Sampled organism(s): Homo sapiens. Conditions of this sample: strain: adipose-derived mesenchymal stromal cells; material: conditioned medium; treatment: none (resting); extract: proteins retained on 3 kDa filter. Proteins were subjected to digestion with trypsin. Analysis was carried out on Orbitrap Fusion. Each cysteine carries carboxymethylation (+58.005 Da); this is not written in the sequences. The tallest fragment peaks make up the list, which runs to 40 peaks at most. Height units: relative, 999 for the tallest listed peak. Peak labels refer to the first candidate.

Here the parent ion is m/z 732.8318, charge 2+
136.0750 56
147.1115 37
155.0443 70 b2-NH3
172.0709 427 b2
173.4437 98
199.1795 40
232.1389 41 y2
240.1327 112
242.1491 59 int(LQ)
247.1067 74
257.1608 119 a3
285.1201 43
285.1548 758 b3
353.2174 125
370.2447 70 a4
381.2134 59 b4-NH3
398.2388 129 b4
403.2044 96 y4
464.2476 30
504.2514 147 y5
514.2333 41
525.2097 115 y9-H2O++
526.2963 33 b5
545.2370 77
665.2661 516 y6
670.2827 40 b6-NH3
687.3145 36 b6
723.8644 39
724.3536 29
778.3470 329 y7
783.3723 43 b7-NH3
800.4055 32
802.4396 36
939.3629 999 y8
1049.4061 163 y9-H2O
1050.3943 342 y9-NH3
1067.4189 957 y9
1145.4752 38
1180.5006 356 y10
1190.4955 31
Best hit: GNLLQCICTGNGR, 0.99
Chemical formula: C57H97N19O22S2 | Monoisotopic mass: 1463.6497 Da | Mass error: -0.4 ppm | Bonds covered: 9 of 12 | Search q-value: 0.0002 | Taxon: Homo sapiens | Precursor neutral mass: 1463.649 Da | Order not shown by the fragments: G1-N2, G10-N11, G12-R13